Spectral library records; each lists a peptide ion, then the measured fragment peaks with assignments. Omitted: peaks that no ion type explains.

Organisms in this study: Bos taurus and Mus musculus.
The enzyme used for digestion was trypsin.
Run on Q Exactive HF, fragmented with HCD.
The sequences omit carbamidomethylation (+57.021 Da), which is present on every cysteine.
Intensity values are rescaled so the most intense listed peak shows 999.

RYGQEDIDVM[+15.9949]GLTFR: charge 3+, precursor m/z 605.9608
m=136.075 h=132 "Y immonium"
m=175.119 h=153 "y1"
m=201.123 h=97 "int DI-CO"
m=229.118 h=86 "int DI"
m=322.187 h=77 "y2"
m=375.162 h=71 "b6++"
m=377.195 h=82 "b3"
m=423.236 h=312 "y3"
m=505.250 h=247 "b4"
m=593.338 h=776 "y5"
m=634.292 h=187 "b5"
m=676.380 h=481 "y6-CH4SO"
m=740.375 h=454 "y6"
m=749.320 h=999 "b6"
m=775.442 h=210 "y7-CH4SO"
m=862.410 h=80 "b7"
m=954.469 h=97 "y8"
m=977.430 h=965 "b8"
m=1076.497 h=152 "b9"
Conf.: secure